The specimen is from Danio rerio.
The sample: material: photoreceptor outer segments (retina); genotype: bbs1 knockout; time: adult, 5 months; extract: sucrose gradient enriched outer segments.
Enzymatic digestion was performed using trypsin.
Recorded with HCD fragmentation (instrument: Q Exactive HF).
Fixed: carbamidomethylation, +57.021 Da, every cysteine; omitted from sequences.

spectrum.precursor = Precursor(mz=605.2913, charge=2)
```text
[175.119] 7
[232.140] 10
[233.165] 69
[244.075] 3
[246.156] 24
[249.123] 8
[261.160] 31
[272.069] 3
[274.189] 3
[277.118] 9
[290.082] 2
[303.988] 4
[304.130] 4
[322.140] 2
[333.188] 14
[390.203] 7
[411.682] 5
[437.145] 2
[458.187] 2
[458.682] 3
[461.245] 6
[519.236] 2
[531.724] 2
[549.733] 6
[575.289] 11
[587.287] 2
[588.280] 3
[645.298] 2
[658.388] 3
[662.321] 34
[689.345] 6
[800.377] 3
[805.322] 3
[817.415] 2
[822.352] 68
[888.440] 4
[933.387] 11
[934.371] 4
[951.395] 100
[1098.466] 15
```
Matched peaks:
390.203  y3 +NEK
519.236  y4 +E
689.345  y6 +GI
817.415  y7 +Q
888.440  y8 +A
322.140  b3 +ASY
800.377  y7-17
304.130  b3-18
Possible identities:
1) ASYAQGIENEK - 0.85
Chemical formula: C51H80N14O20 | Matched intensity: 6% | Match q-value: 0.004 | Taxon: Danio rerio | Measured neutral mass: 1208.568 Da | Cleavage: one end was not made by the enzyme | Order taken from the database: A1-Y3, G6-I7, N9-K11